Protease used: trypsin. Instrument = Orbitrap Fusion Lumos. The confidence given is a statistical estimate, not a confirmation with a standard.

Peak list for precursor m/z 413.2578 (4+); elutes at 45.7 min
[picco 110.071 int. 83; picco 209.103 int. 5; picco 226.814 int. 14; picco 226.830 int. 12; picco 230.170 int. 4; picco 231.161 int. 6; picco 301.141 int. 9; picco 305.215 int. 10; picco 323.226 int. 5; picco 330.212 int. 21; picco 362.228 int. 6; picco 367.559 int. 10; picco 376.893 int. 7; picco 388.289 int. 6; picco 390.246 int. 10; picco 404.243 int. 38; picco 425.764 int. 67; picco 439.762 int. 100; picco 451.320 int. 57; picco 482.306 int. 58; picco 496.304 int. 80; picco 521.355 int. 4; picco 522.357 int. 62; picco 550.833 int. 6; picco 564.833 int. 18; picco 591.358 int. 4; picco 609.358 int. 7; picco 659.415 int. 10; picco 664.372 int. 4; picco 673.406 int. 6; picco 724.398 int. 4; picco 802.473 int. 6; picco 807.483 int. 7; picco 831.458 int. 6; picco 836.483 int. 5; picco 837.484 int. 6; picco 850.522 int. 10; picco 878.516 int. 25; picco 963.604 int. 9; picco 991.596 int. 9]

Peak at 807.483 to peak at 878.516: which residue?
With a residue mass of 71.037, alanine (A) matches the gap of 71.033.

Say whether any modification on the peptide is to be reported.
Yes, a TMTpro tag on the N-terminus and a TMTpro tag on K9.

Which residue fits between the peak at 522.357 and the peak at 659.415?
Gap: 137.058 | Match: histidine (H) | Residue mass: 137.059

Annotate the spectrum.
y(1) +K(+304.21) (451.320), y(2) +A (522.357), y(3) +H (659.415), y(3)++ (330.212), b(1)++ +(+304.21)-R (231.161), b(4) +FAQ (807.483), b(4)++ (404.243), b(5) +A (878.516), b(5)++ (439.762), b(6) +I (991.596), b(6)++ (496.304), b(7)++ +H (564.833), b(7)+++ (376.893), b(2)-NH3 (591.358), a(5) (850.522), a(6) (963.604), int(HA) (209.103), imm. H (110.071), intact tag (305.215)

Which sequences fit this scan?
{"(+304.21)-RFAQAIHAK(+304.21)": "99%"}